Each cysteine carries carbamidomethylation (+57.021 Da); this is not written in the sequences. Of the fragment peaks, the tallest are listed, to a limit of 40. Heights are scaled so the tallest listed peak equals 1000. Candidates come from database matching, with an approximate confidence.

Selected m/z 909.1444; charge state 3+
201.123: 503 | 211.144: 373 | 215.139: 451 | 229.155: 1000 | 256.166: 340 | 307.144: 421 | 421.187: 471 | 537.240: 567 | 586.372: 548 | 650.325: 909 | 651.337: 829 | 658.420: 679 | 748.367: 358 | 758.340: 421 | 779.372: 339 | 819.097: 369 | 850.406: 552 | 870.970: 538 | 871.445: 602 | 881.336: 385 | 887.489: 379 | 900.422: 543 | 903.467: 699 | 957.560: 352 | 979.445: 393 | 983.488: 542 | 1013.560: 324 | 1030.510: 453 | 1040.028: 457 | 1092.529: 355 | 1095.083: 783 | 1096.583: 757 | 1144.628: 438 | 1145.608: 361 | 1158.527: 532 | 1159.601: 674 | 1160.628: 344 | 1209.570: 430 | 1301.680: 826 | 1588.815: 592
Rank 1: GVNHEYATIPGVREDVLDILLNCK (confidence 90%)
PTMs: only the fixed ones
Formula: C119H193N33O38S
Theoretical neutral mass: 2724.3905 Da
Error: +7.7 ppm
Share of listed intensity explained: 32%
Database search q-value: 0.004
Termini: one end was not made by the enzyme
Fragment matches: y(2) at 307.144, y(3) at 421.187, y(15)²⁺ at 870.970, y(18)²⁺ at 1013.560, y(19)²⁺ at 1095.083, y(20)²⁺ at 1159.601, y(21)³⁺ at 819.097, b(5) at 537.240, b(18)²⁺ at 983.488, b(19)²⁺ at 1040.028, b(20)²⁺ at 1096.583, p-NH3³⁺ at 903.467

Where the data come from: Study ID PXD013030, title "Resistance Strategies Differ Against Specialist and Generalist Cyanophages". Sample conditions: organism: Synechococcus; treatment: cyanophage infection. Enzymatic digestion was performed using trypsin. Mass spectrometer Q Exactive, fragmentation HCD.